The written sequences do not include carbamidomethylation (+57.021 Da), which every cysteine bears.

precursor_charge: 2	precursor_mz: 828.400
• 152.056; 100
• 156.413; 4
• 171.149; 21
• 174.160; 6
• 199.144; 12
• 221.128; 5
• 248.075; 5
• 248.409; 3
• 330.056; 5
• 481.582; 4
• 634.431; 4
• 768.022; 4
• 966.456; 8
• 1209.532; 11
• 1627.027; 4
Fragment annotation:
y8+ 966.456
y10+ 1209.532
b2+ 199.144
a2+ 171.149
Best hit: VVFTNEEDYNNALK
Conf.: 0.60
Alternative assignments: something else (prob. 0.40)

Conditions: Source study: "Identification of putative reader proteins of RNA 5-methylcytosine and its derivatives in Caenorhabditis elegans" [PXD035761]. The biological material was derived from Caenorhabditis elegans. Conditions of this sample: material: whole worm lysate, RNA bait pulldown; time: gravid adult; medium: NGM plates with E. coli HB101. The digesting enzyme was trypsin. These spectra were measured on Q Exactive. These are deconvoluted peaks, so an ion of higher charge, the precursor included, can appear at its 1+ m/z.